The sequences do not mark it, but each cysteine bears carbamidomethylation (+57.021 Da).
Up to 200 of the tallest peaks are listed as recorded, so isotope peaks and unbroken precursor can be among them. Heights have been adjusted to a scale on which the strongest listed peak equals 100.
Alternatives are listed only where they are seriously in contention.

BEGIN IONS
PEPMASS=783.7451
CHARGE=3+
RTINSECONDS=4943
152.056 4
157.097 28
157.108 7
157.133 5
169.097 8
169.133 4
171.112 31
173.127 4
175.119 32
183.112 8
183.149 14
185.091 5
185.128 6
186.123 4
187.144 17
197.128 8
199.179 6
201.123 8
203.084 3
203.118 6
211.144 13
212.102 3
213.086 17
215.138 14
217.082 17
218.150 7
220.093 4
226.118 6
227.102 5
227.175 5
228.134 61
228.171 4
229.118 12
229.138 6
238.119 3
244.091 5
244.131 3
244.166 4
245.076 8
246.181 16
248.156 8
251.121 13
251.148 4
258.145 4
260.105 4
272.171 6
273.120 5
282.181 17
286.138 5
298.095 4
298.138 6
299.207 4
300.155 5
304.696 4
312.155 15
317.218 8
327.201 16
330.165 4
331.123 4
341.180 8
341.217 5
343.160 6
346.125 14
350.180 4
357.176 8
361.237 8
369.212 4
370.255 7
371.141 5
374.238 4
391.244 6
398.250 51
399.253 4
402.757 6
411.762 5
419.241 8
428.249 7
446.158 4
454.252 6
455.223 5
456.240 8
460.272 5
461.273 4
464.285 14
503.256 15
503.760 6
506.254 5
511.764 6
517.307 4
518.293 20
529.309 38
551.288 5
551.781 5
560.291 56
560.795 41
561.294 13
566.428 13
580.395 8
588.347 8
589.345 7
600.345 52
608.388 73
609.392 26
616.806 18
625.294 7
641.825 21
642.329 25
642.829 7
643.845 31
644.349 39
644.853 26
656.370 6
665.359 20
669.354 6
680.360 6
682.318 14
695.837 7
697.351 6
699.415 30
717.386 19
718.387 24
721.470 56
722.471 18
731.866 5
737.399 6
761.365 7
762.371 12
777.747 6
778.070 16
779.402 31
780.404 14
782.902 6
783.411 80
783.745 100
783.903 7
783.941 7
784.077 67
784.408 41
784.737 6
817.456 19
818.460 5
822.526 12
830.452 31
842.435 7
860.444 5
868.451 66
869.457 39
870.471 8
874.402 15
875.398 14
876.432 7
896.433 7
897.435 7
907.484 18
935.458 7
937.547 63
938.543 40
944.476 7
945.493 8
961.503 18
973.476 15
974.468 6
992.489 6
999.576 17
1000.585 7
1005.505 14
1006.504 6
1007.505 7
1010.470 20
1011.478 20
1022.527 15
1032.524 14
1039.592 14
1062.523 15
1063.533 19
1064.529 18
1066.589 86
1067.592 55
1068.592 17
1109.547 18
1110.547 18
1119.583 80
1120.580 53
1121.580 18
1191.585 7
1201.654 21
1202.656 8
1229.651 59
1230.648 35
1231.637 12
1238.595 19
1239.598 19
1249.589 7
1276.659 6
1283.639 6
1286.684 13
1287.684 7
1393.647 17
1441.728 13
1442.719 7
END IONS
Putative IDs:
1) RQIPIITDEYPDKNFGSGAVK at M+1: 90%
Explained intensity: 52%
Matched peaks: y2 at 246.181, y3 at 317.218, y4 at 374.238, y6 at 518.293, y7 at 665.359, y8 at 779.402, y9++ at 454.252, y10 at 1022.527, y10++ at 511.764, y11 at 1119.583, y11++ at 560.291, y12++ at 641.825, y19++ at 1032.524, b3 at 398.250, b4++ at 248.156, b5 at 608.388, b5++ at 304.696, b6 at 721.470, b6++ at 361.237, b7 at 822.526, b7++ at 411.762, b8 at 937.547, b9 at 1066.589, b10 at 1229.651, b12 at 1441.728, b14++ at 842.435, b16++ at 944.476, y2-H2O at 228.171, y3-H2O at 299.207, y8-NH3 at 762.371, y10-NH3 at 1005.505, y10-NH3++ at 503.256, y11-H2O++ at 551.288, y11-NH3++ at 551.781, b7-H2O++ at 402.757, b8-H2O++ at 460.272, b18-H2O++ at 1007.505, a3 at 370.255, a5 at 580.395, a10 at 1201.654, p+++ at 783.411, internal-GAV at 228.134, internal-GSGA at 273.120, internal-ITD-H2O at 312.155, internal-ITD at 330.165, internal-PDK at 341.180, internal-TDE at 346.125, internal-PDKN at 455.223, internal-GAV isotope at 229.138, b3 isotope at 399.253, y10-NH3++ isotope at 503.760, y11++ isotope at 560.795, y11++ 2nd isotope at 561.294, b5 isotope at 609.392, y12++ isotope at 642.329, y12++ 2nd isotope at 642.829, b6 isotope at 722.471, y8 isotope at 780.404, p+++ isotope at 783.745, p+++ 2nd isotope at 784.077, p+++ 3rd isotope at 784.408, b8 isotope at 938.543, y10-NH3 isotope at 1006.504, b9 isotope at 1067.592, b9 2nd isotope at 1068.592, y11 isotope at 1120.580, y11 2nd isotope at 1121.580, a10 isotope at 1202.656, b10 isotope at 1230.648

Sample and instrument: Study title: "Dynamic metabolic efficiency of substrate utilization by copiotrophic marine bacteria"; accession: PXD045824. Species listed for the study: Alteromonas macleodii and Ruegeria pomeroyi DSS-3. Sample details: strain: DSS-3; material: cells; medium: acetate. The enzyme used for digestion was trypsin. Instrument of acquisition: Orbitrap Fusion.